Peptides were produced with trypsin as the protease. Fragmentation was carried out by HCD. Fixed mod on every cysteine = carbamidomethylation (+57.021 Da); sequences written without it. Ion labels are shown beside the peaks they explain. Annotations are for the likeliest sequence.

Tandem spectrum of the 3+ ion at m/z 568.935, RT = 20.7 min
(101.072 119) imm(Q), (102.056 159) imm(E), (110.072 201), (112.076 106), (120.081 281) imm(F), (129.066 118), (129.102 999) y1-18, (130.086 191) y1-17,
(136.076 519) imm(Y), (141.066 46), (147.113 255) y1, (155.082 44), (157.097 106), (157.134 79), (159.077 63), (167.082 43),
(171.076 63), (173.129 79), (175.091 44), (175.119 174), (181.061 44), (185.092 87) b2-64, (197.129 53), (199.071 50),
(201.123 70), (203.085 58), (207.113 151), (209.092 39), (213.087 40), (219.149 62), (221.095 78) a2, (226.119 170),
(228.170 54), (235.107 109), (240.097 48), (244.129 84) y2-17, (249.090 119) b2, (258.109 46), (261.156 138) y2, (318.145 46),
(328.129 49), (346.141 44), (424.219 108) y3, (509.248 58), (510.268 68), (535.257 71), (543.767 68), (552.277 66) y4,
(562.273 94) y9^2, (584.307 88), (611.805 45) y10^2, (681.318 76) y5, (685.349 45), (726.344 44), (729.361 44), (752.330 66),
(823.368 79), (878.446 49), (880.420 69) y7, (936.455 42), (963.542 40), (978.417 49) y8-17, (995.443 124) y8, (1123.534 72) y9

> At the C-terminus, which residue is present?
K, lysine.

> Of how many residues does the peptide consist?
14 residues long.

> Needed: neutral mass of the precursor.
The neutral mass is 1703.783 Da, from (m/z − 1.00728) × 3.

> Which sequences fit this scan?
M[+15.9949]TSFVKDAQEQYNK (firm)

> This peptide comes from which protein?
Protein diaphanous homolog 1 (DIAPH1, O60610), residues 1090 to 1103.